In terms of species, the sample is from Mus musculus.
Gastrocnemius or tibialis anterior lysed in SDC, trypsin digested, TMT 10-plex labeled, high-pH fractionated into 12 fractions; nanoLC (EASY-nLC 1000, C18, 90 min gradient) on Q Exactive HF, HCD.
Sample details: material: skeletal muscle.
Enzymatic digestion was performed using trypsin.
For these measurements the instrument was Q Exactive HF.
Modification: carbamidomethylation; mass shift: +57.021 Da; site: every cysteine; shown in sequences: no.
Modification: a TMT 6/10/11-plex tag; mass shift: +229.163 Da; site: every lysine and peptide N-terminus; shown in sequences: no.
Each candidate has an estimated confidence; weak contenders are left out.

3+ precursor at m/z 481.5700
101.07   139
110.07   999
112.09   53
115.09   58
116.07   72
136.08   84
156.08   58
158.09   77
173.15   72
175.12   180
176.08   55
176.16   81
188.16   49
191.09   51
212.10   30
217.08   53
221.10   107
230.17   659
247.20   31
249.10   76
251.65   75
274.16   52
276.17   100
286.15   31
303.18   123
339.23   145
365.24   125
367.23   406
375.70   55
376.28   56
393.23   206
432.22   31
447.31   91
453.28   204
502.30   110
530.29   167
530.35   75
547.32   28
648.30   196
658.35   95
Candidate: YHQHSEEQR
Conf.: fairly high
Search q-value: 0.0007
Protein: Nuclear prelamin A recognition factor (Narf, Q9CYQ7)
Protein positions: 161-169
Taxon: Mus musculus
Observed mass: 1441.688 Da
Order taken from the database: S5-E6
Annotated peaks:
175.12 → y1
303.18 → y2
432.22 → y3
648.30 → y5
393.23 → b1
530.29 → b2
658.35 → b3
158.09 → y1-NH3
286.15 → y2-NH3
365.24 → a1
502.30 → a2
217.08 → internal SE
101.07 → Imm-Q
110.07 → Imm-H
112.09 → Imm-R-NH3
136.08 → Imm-Y
230.17 → intact tag